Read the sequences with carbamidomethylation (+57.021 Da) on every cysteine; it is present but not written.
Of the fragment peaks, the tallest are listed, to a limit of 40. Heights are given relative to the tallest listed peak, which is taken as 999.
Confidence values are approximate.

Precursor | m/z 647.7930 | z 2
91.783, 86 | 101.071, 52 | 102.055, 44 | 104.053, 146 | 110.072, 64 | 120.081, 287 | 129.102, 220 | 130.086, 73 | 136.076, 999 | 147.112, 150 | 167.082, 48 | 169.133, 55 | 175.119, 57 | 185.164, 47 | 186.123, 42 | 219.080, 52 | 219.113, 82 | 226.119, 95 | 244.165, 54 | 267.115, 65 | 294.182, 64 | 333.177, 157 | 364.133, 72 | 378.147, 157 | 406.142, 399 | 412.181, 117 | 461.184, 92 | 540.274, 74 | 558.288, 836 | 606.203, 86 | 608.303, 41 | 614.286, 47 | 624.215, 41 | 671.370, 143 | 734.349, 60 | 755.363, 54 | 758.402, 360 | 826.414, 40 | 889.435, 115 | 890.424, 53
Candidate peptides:
- (-17.03)-QMYMSLPQGEK: 0.99
Calculated monoisotopic mass: 1293.5733 Da | Error: -1.5 ppm | Intensity explained: 75% | Bonds covered: 6 of 10 | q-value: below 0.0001 | Observed mass: 1293.571 Da
What each peak is:
  101.071 Imm-Q
  102.055 Imm-E
  104.053 Imm-M
  129.102 y1-H2O
  130.086 y1-NH3
  136.076 Imm-Y
  147.112 y1
  219.080 internal-MS
  226.119 internal-PQ
  333.177 y3
  378.147 a3
  406.142 b3
  412.181 internal-PQGE
  540.274 y5-H2O
  558.288 y5
  606.203 b5-H2O
  624.215 b5
  671.370 y6
  758.402 y7
  889.435 y8

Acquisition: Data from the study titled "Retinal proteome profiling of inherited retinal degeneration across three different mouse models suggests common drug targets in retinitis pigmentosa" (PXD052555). Sample source (organism): Mus musculus. Recorded for this sample: material: retina; genotype: wild type; health: healthy; time: postnatal day 38; setting: dark rearing to postnatal day 28, then cyclic light rearing for 9 days; sex: male. Protease used: trypsin. Fragmentation by HCD; spectra measured on Q Exactive.